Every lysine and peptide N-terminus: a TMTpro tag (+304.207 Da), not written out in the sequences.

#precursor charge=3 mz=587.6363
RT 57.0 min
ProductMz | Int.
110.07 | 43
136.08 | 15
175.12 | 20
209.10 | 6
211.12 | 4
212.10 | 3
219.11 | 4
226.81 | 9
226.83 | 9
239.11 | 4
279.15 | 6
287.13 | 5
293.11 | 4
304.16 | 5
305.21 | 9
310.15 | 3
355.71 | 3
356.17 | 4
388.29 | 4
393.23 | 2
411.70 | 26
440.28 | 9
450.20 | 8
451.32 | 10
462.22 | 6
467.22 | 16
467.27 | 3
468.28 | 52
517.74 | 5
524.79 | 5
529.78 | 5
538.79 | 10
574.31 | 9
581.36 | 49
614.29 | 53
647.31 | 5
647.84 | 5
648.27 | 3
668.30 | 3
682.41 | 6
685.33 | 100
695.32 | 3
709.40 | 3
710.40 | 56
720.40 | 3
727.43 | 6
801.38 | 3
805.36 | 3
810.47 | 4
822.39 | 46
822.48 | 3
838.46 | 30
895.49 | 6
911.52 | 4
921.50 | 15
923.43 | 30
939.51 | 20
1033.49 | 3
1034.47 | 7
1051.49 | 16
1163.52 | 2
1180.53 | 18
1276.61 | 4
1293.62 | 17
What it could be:
1. YLEQTHAFYER (0.99)
Modifications: only the fixed ones; Theoretical neutral mass: 1759.8854 Da; Bond coverage: 10 of 10; Source protein: DedA protein (dedA, Q6MRJ9); Species: Bdellovibrio bacteriovorus; Precursor neutral mass: 1759.887 Da
Peak assignments: [(110.07, "Imm-H"), (136.08, "Imm-Y"), (175.12, "y1"), (209.10, "int(HA)"), (211.12, "int(TH-CO)"), (219.11, "int(AF)"), (239.11, "int(TH)"), (287.13, "y2-NH3"), (293.11, "int(YE)"), (304.16, "y2"), (305.21, "cleaved tag"), (310.15, "int(THA)"), (356.17, "int(HAF)"), (411.70, "y6++"), (440.28, "a1"), (450.20, "y3-NH3"), (462.22, "y7++"), (467.22, "y3"), (468.28, "b1"), (517.74, "y8-NH3++"), (529.78, "b6-H2O++"), (538.79, "b6++"), (574.31, "b7++"), (581.36, "b2"), (614.29, "y4"), (647.31, "y10++"), (647.84, "b8++"), (668.30, "y5-NH3"), (682.41, "a3"), (685.33, "y5"), (710.40, "b3"), (805.36, "y6-NH3"), (810.47, "a4"), (822.39, "y6"), (838.46, "b4"), (911.52, "a5"), (921.50, "b5-H2O"), (923.43, "y7"), (939.51, "b5"), (1033.49, "y8-H2O"), (1034.47, "y8-NH3"), (1051.49, "y8"), (1180.53, "y9"), (1293.62, "y10")]

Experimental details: The sample was taken from Bdellovibrio bacteriovorus HD100. Recorded for this sample: strain: HD100 and K-12 MG1655; material: cell pellet; genotype: wild type; medium: Ca/HEPES buffer. Protease for the digest: trypsin. These spectra were measured on Orbitrap Fusion Lumos.